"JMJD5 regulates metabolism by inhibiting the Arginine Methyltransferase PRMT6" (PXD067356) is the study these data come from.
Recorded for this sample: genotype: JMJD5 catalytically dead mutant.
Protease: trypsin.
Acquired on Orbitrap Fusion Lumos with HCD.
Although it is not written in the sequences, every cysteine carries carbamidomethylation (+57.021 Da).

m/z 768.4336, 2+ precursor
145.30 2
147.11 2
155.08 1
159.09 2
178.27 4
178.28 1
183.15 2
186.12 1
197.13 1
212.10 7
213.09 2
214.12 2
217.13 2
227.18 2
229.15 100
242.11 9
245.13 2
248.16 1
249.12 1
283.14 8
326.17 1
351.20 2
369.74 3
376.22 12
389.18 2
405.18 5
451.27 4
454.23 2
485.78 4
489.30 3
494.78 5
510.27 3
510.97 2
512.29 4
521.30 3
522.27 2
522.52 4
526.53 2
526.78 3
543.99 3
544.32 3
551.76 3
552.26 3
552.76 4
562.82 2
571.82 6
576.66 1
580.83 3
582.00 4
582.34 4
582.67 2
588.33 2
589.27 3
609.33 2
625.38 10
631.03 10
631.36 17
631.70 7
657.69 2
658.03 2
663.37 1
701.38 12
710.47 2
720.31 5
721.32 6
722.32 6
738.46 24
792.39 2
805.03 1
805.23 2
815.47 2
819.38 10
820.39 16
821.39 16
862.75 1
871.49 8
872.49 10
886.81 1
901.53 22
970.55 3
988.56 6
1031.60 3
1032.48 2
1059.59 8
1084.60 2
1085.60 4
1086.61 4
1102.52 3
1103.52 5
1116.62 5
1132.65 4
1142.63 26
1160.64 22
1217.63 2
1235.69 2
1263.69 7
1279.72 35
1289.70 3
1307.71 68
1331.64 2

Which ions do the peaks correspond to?
229.15,y2 +PL
376.22,y3 +F
512.29,b4
625.38,b5 +L
738.46,b6 +L
369.74,b6^2
901.53,b7 +Y
451.27,b7^2
988.56,b8 +S
494.78,b8^2
1059.59,b9 +A
1160.64,b10 +T
580.83,b10^2
1307.71,b11 +F
970.55,b8-H2O
485.78,b8-H2O^2
521.30,b9-H2O^2
1142.63,b10-H2O
571.82,b10-H2O^2
1289.70,b11-H2O
710.47,a6
1031.60,a9
1132.65,a10
1279.72,a11
217.13,int(FP-CO)
227.18,int(IL)
245.13,int(FP)
249.12,int(TF)

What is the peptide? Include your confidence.
NRQILLYSATFPL
Confidence: 0.99

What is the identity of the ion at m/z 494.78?
The peak at m/z 494.78 belongs to b8^2, i.e. the first 8 residues (NRQILLYS), charge 2+.

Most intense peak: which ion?
Identity of m/z 229.15: y2 - the last 2 residues (PL), charge 1+.

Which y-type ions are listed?
y2 and y3.